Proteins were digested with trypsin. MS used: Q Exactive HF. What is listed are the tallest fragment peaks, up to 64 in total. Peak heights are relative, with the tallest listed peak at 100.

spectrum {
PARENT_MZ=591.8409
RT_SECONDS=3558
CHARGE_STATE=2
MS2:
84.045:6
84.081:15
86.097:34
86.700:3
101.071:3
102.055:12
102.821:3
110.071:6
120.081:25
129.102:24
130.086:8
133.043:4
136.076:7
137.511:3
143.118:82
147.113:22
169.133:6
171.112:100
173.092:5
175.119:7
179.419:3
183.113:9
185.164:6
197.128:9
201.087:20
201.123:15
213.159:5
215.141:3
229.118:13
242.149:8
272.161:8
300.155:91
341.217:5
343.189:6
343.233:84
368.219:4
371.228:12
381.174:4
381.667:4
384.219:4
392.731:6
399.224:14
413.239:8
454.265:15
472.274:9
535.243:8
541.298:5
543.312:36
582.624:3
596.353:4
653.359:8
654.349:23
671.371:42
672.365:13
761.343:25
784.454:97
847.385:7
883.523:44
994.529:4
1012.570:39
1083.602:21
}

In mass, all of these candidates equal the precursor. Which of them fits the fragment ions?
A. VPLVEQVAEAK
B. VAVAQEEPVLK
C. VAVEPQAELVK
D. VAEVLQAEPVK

VAEVLQAEPVK (D).

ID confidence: 0.99
Interpreted peaks: y(1) = 147.113, y(3) = 343.233, y(4) = 472.274, y(5) = 543.312, y(5)++ = 272.161, y(6) = 671.371, y(7) = 784.454, y(7)++ = 392.731, y(8) = 883.523, y(9) = 1012.570, y(10) = 1083.602, b(2) = 171.112, b(3) = 300.155, b(4) = 399.224, y(1)-H2O = 129.102, y(1)-NH3 = 130.086, y(4)-H2O = 454.265, y(6)-H2O = 653.359, y(6)-NH3 = 654.349, y(7)-NH3++ = 384.219, a(2) = 143.118, a(4) = 371.228, int. PV-CO = 169.133, int. AE-CO = 173.092, int. VL-CO = 185.164, int. PV = 197.128, int. AE = 201.087, int. EV-CO = 201.123, int. VL = 213.159, int. EV = 229.118, int. LQ = 242.149, int. VLQ = 341.217, int. AEVL = 413.239, imm(E-H2O) = 84.045, imm(K-NH3) = 84.081, imm(L/I) = 86.097, imm(Q) = 101.071, imm(E) = 102.055